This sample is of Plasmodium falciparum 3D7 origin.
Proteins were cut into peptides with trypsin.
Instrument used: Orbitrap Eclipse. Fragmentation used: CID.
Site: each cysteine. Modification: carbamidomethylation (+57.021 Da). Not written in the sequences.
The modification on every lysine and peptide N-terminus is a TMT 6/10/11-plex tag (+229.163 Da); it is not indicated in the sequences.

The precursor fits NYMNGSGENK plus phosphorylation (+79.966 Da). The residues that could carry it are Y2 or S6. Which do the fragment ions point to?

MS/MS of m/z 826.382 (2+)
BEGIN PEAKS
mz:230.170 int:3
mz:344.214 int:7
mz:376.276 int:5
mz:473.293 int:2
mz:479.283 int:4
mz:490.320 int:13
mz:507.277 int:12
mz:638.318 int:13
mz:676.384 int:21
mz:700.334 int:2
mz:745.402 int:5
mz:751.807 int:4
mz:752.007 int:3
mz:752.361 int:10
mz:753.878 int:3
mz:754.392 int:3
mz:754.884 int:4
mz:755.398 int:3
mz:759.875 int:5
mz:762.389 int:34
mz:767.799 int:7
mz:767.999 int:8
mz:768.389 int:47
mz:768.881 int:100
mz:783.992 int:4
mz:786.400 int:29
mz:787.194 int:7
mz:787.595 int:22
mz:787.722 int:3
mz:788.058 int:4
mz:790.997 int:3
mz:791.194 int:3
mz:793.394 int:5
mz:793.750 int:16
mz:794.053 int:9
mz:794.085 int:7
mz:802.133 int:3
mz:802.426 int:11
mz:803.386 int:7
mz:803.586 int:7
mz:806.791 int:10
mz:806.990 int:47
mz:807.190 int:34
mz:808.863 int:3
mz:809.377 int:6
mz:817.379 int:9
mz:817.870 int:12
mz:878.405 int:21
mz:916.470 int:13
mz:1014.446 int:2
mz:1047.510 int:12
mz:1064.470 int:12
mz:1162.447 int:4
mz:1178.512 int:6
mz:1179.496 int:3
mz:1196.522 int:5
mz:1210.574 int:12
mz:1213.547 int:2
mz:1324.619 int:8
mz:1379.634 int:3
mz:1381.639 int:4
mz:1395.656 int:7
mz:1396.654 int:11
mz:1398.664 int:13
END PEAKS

What is seen for b(2) at 507.277, b(3) at 638.318 and b(4) at 752.361 fits S6 and does not fit Y2. The site is S6, that is, NYMNGS(+79.97)GENK.

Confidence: near certain, 99%
Interpreted peaks: intact tag = 230.170, b(1) = 344.214, y(1) = 376.276, y(2)-NH3 = 473.293, a(2) = 479.283, y(2) = 490.320, b(2) = 507.277, b(3) = 638.318, y(4) = 676.384, y(5)-H3PO4 = 745.402, b(4) = 752.361, y(6)-H3PO4 = 802.426, b(5) = 809.377, precursor-H2O²⁺ = 817.379, precursor-NH3²⁺ = 817.870, b(6)-H3PO4 = 878.405, y(7)-H3PO4 = 916.470, y(7) = 1014.446, y(8)-H3PO4 = 1047.510, b(8)-H3PO4 = 1064.470, b(8) = 1162.447, b(9)-H3PO4 = 1178.512, y(9)-H3PO4 = 1210.574